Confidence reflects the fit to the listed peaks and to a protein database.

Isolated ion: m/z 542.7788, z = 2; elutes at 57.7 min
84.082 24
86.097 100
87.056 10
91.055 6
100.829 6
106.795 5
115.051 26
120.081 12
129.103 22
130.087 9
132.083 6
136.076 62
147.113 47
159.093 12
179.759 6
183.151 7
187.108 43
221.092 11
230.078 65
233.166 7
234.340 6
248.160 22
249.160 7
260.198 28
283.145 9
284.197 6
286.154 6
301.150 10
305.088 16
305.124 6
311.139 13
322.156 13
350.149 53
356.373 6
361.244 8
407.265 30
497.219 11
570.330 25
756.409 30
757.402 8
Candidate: GGDVWYFLK (99%)
Calculated mass: 1083.5389 Da
Error: +3.8 ppm
Bond coverage: 7 of 8
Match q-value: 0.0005
Protein match: DEAD/DEAH box helicase (SMACR_01134, A0A8S8ZM46)
Position in protein: 1652-1660
Taxon: Sordaria macrospora
Neutral mass: 1083.543 Da
Order not fixed by the main ion series: none
Peak assignments: 147.113 y1 | 260.198 y2 | 407.265 y3 | 570.330 y4 | 756.409 y5 | 115.051 b2 | 230.078 b3 | 129.103 y1-H2O | 130.087 y1-NH3 | 311.139 b4-H2O | 497.219 b5-H2O | 87.056 a2 | 286.154 internal-VW | 322.156 internal-WY-CO | 350.149 internal-WY | 84.082 K-NH3 immonium | 86.097 L/I immonium | 120.081 F immonium | 136.076 Y immonium | 159.093 W immonium

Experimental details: The sample was prepared from Sordaria macrospora. The sample: genotype: wild type; medium: SWG medium. The sample was digested using trypsin. Instrument: Q Exactive HF; fragmentation: HCD.